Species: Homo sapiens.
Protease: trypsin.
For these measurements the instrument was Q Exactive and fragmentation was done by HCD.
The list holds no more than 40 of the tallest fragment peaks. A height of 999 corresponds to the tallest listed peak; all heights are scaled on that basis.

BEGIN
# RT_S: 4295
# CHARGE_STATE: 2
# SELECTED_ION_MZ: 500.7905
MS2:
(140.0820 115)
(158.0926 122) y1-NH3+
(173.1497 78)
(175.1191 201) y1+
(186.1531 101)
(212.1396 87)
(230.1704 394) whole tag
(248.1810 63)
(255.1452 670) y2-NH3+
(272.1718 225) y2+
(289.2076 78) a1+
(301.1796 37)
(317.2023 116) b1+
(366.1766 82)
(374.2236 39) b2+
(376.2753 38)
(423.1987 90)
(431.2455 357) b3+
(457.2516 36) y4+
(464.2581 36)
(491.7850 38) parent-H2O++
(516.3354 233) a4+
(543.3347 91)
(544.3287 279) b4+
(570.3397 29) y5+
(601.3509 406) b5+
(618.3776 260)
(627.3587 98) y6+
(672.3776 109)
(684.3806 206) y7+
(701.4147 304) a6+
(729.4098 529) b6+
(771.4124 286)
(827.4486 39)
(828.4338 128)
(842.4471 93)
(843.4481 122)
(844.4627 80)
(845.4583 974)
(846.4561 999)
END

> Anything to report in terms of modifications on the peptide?
Yes, as follows: a TMT 6/10/11-plex tag on the N-terminus.

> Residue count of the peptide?
Its length is 8 residues.

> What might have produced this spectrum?
(+229.16)-SGGLGQPR 99%

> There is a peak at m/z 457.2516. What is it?
m/z 457.2516, ion y4+, the last 4 residues (GQPR), charge 1+.